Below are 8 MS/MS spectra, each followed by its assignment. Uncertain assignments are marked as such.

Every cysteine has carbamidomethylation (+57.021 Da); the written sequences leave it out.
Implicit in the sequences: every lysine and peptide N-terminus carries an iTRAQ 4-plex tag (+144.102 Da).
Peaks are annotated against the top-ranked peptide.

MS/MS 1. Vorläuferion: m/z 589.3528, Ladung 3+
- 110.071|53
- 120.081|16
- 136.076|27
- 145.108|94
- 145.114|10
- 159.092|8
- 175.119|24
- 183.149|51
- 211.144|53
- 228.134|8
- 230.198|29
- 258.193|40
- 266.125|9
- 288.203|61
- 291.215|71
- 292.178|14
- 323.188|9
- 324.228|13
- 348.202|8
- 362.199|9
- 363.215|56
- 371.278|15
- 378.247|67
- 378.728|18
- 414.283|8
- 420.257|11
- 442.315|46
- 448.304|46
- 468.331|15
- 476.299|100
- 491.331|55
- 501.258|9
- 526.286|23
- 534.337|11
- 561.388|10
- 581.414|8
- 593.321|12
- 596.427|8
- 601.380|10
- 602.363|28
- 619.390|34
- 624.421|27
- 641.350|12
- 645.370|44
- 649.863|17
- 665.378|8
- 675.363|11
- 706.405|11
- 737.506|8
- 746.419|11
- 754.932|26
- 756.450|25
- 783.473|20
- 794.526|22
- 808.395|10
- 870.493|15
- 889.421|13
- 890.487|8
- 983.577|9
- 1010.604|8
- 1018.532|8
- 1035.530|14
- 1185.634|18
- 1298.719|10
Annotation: 291.22 (y1+ +K), 378.25 (y2+ +S), 491.33 (y3+ +I), 619.39 (y4+ +Q), 756.45 (y5+ +H), 378.73 (y5++), 870.49 (y6+ +N), 983.58 (y7+ +L), 1185.63 (y9+ +SD), 593.32 (y9++), 1298.72 (y10+ +L), 649.86 (y10++), 706.41 (y11++ +L), 754.93 (y12++ +P), 258.19 (b1+ +I), 468.33 (b3+ +PL), 581.41 (b4+ +L), 783.47 (b6+ +SD), 1010.60 (b8+ +LN), 601.38 (y4-H2O+), 602.36 (y4-NH3+), 641.35 (y10-NH3++), 746.42 (y12-NH3++), 230.20 (a1+), 183.15 (internal PL-CO), 211.14 (internal PL), 228.13 (internal LN), 266.13 (internal HQ), 324.23 (internal PLL), 526.29 (internal PLLSD), 110.07 (immonium H), 145.11 (intact tag)
Putative peptide: IPLLSDLNHQISK (99%)
Calculated monoisotopic mass: 1765.0342 Da | Mass error: +1.4 ppm | Bonds covered: 11 of 12 | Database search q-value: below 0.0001 | Taxon: Mus musculus

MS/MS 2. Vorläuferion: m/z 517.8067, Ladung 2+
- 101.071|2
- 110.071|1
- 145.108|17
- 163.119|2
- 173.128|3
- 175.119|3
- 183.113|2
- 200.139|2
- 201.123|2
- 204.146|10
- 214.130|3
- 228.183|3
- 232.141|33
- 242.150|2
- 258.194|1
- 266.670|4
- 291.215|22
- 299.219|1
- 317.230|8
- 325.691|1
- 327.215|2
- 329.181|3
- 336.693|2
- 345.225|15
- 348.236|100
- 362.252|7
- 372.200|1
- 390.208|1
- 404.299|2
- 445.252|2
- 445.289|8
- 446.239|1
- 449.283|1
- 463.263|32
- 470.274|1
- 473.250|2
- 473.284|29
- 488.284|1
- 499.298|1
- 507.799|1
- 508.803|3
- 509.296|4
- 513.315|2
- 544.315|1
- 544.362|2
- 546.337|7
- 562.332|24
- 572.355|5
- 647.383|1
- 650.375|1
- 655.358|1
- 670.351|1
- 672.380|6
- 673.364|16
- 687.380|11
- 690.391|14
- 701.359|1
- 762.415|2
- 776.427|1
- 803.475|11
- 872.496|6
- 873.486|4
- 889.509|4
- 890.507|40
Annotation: 291.22 (y1+ +K), 348.24 (y2+ +G), 463.26 (y3+ +D), 562.33 (y4+ +V), 690.39 (y5+ +Q), 803.48 (y6+ +I), 232.14 (b1+ +S), 345.23 (b2+ +I), 473.28 (b3+ +Q), 572.36 (b4+ +V), 687.38 (b5+ +D), 445.25 (y3-H2O+), 446.24 (y3-NH3+), 672.38 (y5-H2O+), 673.36 (y5-NH3+), 336.69 (y5-H2O++), 327.22 (b2-H2O+), 670.35 (b5-NH3+), 204.15 (a1+), 317.23 (a2+), 445.29 (a3+), 544.36 (a4+), 508.80 (precursor-H2O++), 509.30 (precursor-NH3++), 242.15 (internal IQ), 101.07 (immonium Q), 145.11 (intact tag)
Putative peptide: SIQVDGK (98%)
Calculated monoisotopic mass: 1033.6011 Da | Mass error: -2.2 ppm | Bonds covered: 6 of 6 | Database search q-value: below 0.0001

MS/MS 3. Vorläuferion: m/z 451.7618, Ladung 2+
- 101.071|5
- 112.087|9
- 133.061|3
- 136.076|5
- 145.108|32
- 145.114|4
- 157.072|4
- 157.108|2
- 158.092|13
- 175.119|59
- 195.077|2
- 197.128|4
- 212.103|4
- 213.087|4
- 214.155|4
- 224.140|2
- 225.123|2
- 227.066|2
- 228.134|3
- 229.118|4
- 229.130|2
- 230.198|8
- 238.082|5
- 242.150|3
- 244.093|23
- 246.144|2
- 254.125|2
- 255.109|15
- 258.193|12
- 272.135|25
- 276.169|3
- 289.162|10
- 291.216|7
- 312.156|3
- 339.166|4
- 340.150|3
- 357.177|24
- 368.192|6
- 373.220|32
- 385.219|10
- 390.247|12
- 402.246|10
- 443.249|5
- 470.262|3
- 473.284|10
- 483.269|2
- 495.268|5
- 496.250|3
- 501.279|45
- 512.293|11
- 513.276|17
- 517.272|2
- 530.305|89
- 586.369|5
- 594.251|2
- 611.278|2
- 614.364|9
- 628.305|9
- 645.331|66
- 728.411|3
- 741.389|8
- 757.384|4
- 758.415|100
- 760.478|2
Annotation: 175.12 (y1+ +R), 289.16 (y2+ +N), 402.25 (y3+ +L), 473.28 (y4+ +A), 530.31 (y5+ +G), 645.33 (y6+ +D), 258.19 (b1+ +L), 373.22 (b2+ +D), 501.28 (b4+ +GA), 614.36 (b5+ +L), 728.41 (b6+ +N), 157.11 (y1-H2O+), 158.09 (y1-NH3+), 272.14 (y2-NH3+), 385.22 (y3-NH3+), 513.28 (y5-NH3+), 628.31 (y6-NH3+), 483.27 (b4-H2O+), 230.20 (a1+), 586.37 (a5+), 443.25 (precursor-NH3++), 228.13 (internal LN), 242.15 (internal GAL), 244.09 (internal DGA), 357.18 (internal DGAL), 112.09 (immonium R-NH3), 145.11 (intact tag)
Putative peptide: LDGALNR (50%); LDGAINR (50%)
Mass alone cannot separate the I and L versions.

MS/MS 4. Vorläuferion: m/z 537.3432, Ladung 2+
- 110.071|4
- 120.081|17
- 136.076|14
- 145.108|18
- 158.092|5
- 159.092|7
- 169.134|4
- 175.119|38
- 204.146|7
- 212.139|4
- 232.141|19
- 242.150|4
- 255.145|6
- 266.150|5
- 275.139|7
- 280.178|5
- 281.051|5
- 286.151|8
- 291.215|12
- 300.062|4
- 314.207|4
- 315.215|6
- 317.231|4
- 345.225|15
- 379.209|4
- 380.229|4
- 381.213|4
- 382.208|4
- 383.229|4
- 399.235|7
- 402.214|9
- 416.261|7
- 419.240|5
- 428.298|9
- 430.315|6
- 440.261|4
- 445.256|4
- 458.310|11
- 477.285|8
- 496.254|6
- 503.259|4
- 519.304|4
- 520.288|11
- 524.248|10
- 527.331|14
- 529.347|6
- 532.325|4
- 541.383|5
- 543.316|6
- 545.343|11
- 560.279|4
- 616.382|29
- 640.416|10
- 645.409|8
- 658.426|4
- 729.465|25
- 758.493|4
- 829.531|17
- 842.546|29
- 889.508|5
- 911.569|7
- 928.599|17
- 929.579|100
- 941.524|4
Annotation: 175.12 (y1+ +R), 416.26 (y3+ +LQ), 529.35 (y4+ +I), 616.38 (y5+ +S), 729.47 (y6+ +L), 842.55 (y7+ +L), 232.14 (b1+ +S), 345.23 (b2+ +L), 458.31 (b3+ +L), 545.34 (b4+ +S), 658.43 (b5+ +I), 158.09 (y1-NH3+), 286.15 (y2-NH3+), 399.24 (y3-NH3+), 527.33 (b4-H2O+), 640.42 (b5-H2O+), 204.15 (a1+), 317.23 (a2+), 430.32 (a3+), 314.21 (internal LLS), 145.11 (intact tag)
Putative peptide: SLLSILQR (98%)
Calculated monoisotopic mass: 1072.6726 Da | Mass error: -0.7 ppm | Bonds covered: 6 of 7

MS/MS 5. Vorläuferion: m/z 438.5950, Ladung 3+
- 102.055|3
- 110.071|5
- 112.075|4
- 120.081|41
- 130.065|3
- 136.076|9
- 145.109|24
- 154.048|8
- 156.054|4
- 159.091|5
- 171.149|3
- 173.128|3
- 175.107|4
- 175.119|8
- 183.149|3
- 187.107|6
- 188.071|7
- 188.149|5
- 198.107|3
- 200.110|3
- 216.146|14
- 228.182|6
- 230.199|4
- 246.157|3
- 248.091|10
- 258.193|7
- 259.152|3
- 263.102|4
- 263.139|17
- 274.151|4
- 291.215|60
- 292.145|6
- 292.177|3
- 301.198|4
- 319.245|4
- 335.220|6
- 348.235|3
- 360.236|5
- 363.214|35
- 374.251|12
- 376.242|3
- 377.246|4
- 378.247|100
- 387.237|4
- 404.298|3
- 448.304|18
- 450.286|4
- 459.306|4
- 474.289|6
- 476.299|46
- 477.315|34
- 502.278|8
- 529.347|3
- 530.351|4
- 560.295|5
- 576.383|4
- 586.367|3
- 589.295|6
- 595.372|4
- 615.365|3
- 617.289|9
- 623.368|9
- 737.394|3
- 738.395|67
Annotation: 291.22 (y1+ +K), 378.25 (y2+ +S), 477.32 (y3+ +V), 576.38 (y4+ +V), 216.15 (b1+ +A), 363.21 (b2+ +F), 476.30 (b3+ +L), 623.37 (b4+ +F), 738.40 (b5+ +D), 360.24 (y2-H2O+), 459.31 (y3-H2O+), 188.15 (a1+), 335.22 (a2+), 448.30 (a3+), 595.37 (a4+), 187.11 (internal VS), 263.10 (internal FD), 120.08 (immonium F), 145.11 (intact tag)
Putative peptide: AFLFDVVSK (99%)
Calculated monoisotopic mass: 1312.7635 Da | Mass error: -0.2 ppm | Bonds covered: 8 of 8 | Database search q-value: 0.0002

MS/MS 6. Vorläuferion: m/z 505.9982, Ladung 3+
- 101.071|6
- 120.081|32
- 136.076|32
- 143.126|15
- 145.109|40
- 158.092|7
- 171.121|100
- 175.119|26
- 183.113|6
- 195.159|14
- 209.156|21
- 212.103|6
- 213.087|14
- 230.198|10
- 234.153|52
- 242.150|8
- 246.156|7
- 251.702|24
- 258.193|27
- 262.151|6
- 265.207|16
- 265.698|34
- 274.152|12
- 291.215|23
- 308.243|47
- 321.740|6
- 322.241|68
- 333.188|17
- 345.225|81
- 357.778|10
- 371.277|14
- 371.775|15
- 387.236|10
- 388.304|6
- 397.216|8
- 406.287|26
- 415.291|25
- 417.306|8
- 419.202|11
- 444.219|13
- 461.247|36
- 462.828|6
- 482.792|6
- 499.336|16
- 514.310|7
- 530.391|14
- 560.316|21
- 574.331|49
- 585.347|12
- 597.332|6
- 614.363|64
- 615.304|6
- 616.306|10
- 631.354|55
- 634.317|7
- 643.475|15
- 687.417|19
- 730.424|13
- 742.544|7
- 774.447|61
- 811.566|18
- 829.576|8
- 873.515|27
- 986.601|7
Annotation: 175.12 (y1+ +R), 262.15 (y2+ +S), 333.19 (y3+ +A), 461.25 (y4+ +Q), 574.33 (y5+ +L), 687.42 (y6+ +L), 774.45 (y7+ +S), 873.52 (y8+ +V), 986.60 (y9+ +L), 417.31 (b1+ +K), 209.16 (b1++), 530.39 (b2+ +I), 265.70 (b2++), 643.48 (b3+ +L), 322.24 (b3++), 742.54 (b4+ +V), 371.78 (b4++), 829.58 (b5+ +S), 415.29 (b5++), 158.09 (y1-NH3+), 444.22 (y4-NH3+), 811.57 (b5-H2O+), 406.29 (b5-H2O++), 462.83 (b6-H2O++), 101.07 (immonium Q), 145.11 (intact tag)
Putative peptide: KILVSLLQASR (99%)
Calculated monoisotopic mass: 1514.9752 Da | Mass error: -1.6 ppm | Bonds covered: 10 of 10 | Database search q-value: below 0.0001 | Taxon: Mus musculus

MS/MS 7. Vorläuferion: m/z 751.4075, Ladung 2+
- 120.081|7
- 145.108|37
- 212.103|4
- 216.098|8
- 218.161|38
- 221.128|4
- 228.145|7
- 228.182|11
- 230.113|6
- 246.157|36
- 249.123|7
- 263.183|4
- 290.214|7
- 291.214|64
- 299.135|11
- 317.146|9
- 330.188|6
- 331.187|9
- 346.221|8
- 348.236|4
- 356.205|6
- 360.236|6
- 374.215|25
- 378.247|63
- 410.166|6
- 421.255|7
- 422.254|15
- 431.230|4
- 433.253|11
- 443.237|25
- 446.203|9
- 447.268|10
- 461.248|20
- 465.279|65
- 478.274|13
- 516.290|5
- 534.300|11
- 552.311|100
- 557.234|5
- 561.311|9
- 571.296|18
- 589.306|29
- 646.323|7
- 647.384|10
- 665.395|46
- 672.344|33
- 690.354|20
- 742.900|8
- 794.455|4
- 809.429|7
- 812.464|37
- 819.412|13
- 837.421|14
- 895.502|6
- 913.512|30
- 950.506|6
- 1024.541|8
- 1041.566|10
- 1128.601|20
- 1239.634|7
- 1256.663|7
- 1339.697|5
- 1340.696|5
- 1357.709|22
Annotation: 291.21 (y1+ +K), 378.25 (y2+ +S), 465.28 (y3+ +S), 552.31 (y4+ +S), 665.40 (y5+ +L), 812.46 (y6+ +F), 913.51 (y7+ +T), 1041.57 (y8+ +Q), 1128.60 (y9+ +S), 1256.66 (y10+ +Q), 246.16 (b1+ +T), 374.22 (b2+ +Q), 461.25 (b3+ +S), 589.31 (b4+ +Q), 690.35 (b5+ +T), 837.42 (b6+ +F), 950.51 (b7+ +L), 360.24 (y2-H2O+), 447.27 (y3-H2O+), 534.30 (y4-H2O+), 647.38 (y5-H2O+), 794.46 (y6-H2O+), 895.50 (y7-H2O+), 1024.54 (y8-NH3+), 1239.63 (y10-NH3+), 356.21 (b2-H2O+), 443.24 (b3-H2O+), 571.30 (b4-H2O+), 672.34 (b5-H2O+), 819.41 (b6-H2O+), 218.16 (a1+), 346.22 (a2+), 433.25 (a3+), 561.31 (a4+), 809.43 (a6+), 742.90 (precursor-NH3++), 212.10 (internal QT-H2O), 216.10 (internal QS), 221.13 (internal TF-CO), 230.11 (internal QT), 249.12 (internal TF), 299.14 (internal SQT-H2O), 317.15 (internal SQT), 120.08 (immonium F), 145.11 (intact tag)
Putative peptide: TQSQTFLSSSK (99%)
Calculated monoisotopic mass: 1500.8028 Da | Mass error: -1.5 ppm | Bonds covered: 10 of 10 | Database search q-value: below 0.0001 | Taxon: Mus musculus

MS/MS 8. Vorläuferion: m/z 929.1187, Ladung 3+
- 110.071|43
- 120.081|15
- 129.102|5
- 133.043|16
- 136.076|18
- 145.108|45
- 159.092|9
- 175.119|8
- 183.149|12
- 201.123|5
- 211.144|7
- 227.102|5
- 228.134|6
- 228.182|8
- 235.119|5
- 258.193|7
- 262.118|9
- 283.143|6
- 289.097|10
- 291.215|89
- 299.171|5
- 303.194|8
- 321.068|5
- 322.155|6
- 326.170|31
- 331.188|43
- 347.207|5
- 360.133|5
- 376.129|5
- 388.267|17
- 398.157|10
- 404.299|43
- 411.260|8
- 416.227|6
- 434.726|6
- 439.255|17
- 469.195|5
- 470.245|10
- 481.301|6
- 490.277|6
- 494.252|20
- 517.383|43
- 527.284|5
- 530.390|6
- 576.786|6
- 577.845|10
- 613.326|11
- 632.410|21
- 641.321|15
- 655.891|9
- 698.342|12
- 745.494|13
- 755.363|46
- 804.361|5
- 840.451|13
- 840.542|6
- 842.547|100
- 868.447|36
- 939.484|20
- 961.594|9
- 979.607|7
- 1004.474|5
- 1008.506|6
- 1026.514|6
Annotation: 291.22 (y1+ +K), 404.30 (y2+ +L), 517.38 (y3+ +L), 632.41 (y4+ +D), 745.49 (y5+ +L), 842.55 (y6+ +P), 979.61 (y7+ +H), 331.19 (b1+ +W), 494.25 (b2+ +Y), 641.32 (b3+ +F), 698.34 (b4+ +G), 755.36 (b5+ +G), 868.45 (b6+ +L), 939.48 (b7+ +A), 1026.51 (b8+ +S), 961.59 (y7-H2O+), 481.30 (y7-H2O++), 1008.51 (b8-H2O+), 303.19 (a1+), 613.33 (a3+), 840.45 (a6+), 183.15 (internal PL-CO), 211.14 (internal PL), 228.13 (internal GGL), 235.12 (internal HP), 262.12 (internal FGG), 289.10 (internal CGA), 299.17 (internal GGLA), 321.07 (internal CC), 326.17 (internal PLD), 360.13 (internal CGAA), 376.13 (internal ASCG), 439.26 (internal PLDL), 110.07 (immonium H), 120.08 (immonium F), 133.04 (immonium C(cam)), 136.08 (immonium Y), 159.09 (immonium W), 145.11 (intact tag)
Putative peptide: WYFGGLASCGAACCTHPLDLLK (99%)
Calculated monoisotopic mass: 2784.3430 Da | Mass error: -3.1 ppm | Bonds covered: 15 of 21 | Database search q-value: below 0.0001 | Taxon: Mus musculus

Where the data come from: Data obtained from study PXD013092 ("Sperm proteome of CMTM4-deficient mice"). Taxon: Mus musculus. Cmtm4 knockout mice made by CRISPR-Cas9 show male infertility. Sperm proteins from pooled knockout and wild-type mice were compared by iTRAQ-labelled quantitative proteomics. Sample details: material: sperm; itraq mix: Cmtm4 knockout and wild type. Proteolysis: trypsin. Instrument | Q Exactive.